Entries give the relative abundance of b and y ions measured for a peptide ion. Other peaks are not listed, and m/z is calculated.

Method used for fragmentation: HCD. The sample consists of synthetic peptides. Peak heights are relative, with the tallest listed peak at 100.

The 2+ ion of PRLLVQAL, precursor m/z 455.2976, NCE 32
132.102 (63.0) [y1]; 203.139 (35.0) [y2]; 240.668 (11.0) [b4++]; 254.161 (10.0) [b2]
290.202 (9.0) [b5++]; 331.198 (2.0) [y3]; 354.232 (14.0) [b6++]; 367.245 (19.0) [b3]
389.750 (3.0) [b7++]; 480.329 (56.0) [b4]; 579.398 (100.0) [b5]; 707.456 (91.0) [b6]
778.493 (33.0) [b7]

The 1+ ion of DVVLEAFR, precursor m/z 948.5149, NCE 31
175.119 (66.0) [y1]; 215.103 (30.0) [b2]; 314.171 (100.0) [b3]; 393.224 (67.0) [y3]
427.255 (31.0) [b4]; 556.298 (35.0) [b5]; 627.335 (12.0) [b6]; 635.351 (10.0) [y5]
833.488 (89.0) [y7]

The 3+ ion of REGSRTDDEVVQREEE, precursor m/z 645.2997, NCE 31
148.060 (9.0) [y1]; 277.103 (3.0) [y2]; 286.151 (2.0) [b2]; 293.656 (6.0) [b5++]
344.180 (2.0) [b6++]; 401.694 (64.0) [b7++]; 459.207 (100.0) [b8++]; 523.729 (17.0) [b9++]
562.247 (4.0) [y4]; 573.263 (10.0) [b10++]; 622.797 (12.0) [b11++]; 686.826 (10.0) [b12++]
690.305 (10.0) [y5]; 789.374 (11.0) [y6]; 796.363 (3.0) [y13++]; 824.874 (5.0) [y14++]
888.442 (10.0) [y7]; 1017.485 (24.0) [y8]; 1132.512 (17.0) [y9]

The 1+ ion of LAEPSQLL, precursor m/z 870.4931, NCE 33
132.102 (11.0) [y1]; 185.128 (22.0) [b2]; 245.186 (3.0) [y2]; 314.171 (15.0) [b3]
373.245 (9.0) [y3]; 460.277 (6.0) [y4]; 557.329 (100.0) [y5]; 626.314 (26.0) [b6]
686.372 (8.0) [y6]; 739.398 (17.0) [b7]

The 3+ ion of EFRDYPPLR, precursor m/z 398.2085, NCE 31
175.119 (33.0) [y1]; 193.132 (2.0) [y3++]; 241.658 (12.0) [y4++]; 288.203 (7.0) [y2]
385.256 (100.0) [y3]; 433.219 (2.0) [b3]; 458.754 (1.0) [y7++]; 482.309 (31.0) [y4]
548.246 (26.0) [b4]; 711.310 (16.0) [b5]

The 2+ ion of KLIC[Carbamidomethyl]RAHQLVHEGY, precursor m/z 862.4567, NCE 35
182.081 (13.3) [y1]; 355.270 (5.1) [b3]; 368.145 (3.1) [y3]; 440.253 (6.1) [b7++]
504.282 (41.8) [b8++]; 505.204 (100.0) [y4]; 560.824 (63.3) [b9++]; 604.273 (12.2) [y5]
610.358 (52.1) [b10++]; 671.402 (10.2) [b5]; 678.888 (62.3) [b11++]; 717.357 (8.2) [y6]
741.867 (4.1) [y12++]; 742.439 (7.1) [b6]; 743.409 (43.9) [b12++]; 771.920 (20.4) [b13++]
845.415 (6.1) [y7]; 879.498 (32.6) [b7]; 982.474 (3.1) [y8]; 1007.557 (27.5) [b8]
1120.641 (35.7) [b9]; 1219.709 (66.3) [b10]; 1369.643 (5.1) [y11]

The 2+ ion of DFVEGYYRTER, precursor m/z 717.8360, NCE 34
175.119 (64.0) [y1]; 263.103 (79.0) [b2]; 304.162 (4.0) [y2]; 362.171 (16.0) [b3]
362.690 (2.0) [y5++]; 405.209 (10.0) [y3]; 444.222 (3.0) [y6++]; 472.733 (71.0) [y7++]
491.214 (2.0) [b4]; 537.254 (8.0) [y8++]; 548.235 (2.0) [b5]; 561.310 (1.0) [y4]
586.788 (12.0) [y9++]; 660.323 (100.0) [y10++]; 724.374 (2.0) [y5]; 944.458 (3.0) [y7]
1030.463 (2.0) [b8]; 1073.501 (4.0) [y8]; 1172.569 (1.0) [y9]; 1260.553 (2.0) [b10]

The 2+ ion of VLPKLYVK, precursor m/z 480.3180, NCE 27
147.113 (5.0) [y1]; 213.160 (27.0) [b2]; 374.242 (96.0) [y6++]; 409.245 (2.0) [y3]
430.784 (11.0) [y7++]; 522.329 (4.0) [y4]; 650.424 (3.0) [y5]; 714.455 (2.0) [b6]
747.476 (100.0) [y6]; 813.523 (2.0) [b7]; 860.560 (2.0) [y7]

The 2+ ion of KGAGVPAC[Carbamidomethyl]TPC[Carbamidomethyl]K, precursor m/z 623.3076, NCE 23
147.113 (4.0) [y1]; 186.124 (3.0) [b2]; 257.161 (8.0) [b3]; 307.143 (1.0) [y2]
314.182 (1.0) [b4]; 404.196 (20.0) [y3]; 413.251 (74.0) [b5]; 505.244 (4.0) [y4]
559.260 (3.0) [y11++]; 665.275 (1.0) [y5]; 741.371 (3.0) [b8]; 833.364 (100.0) [y7]
842.419 (15.0) [b9]; 932.433 (3.0) [y8]; 989.454 (5.0) [y9]; 1060.491 (4.0) [y10]
1099.502 (5.0) [b11]; 1117.513 (24.0) [y11]

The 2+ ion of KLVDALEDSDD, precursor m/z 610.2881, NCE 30
134.045 (76.0) [y1]; 242.186 (9.0) [b2]; 249.072 (100.0) [y2]; 336.104 (23.0) [y3]
341.255 (45.0) [b3]; 451.131 (17.0) [y4]; 456.282 (29.0) [b4]; 527.319 (49.0) [b5]
580.173 (14.0) [y5]; 640.403 (81.0) [b6]; 693.257 (8.0) [y6]; 769.445 (65.0) [b7]
884.472 (65.0) [b8]; 971.504 (34.0) [b9]; 1086.531 (38.0) [b10]

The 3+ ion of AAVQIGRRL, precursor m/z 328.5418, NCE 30
143.081 (16.0) [b2]; 242.150 (2.0) [b3]; 251.166 (5.0) [y4++]; 288.203 (4.0) [y2]
307.708 (9.0) [y5++]; 371.738 (42.0) [y6++]; 421.272 (100.0) [y7++]; 456.791 (86.0) [y8++]
501.326 (5.0) [y4]; 614.410 (3.0) [y5]; 742.468 (3.0) [y6]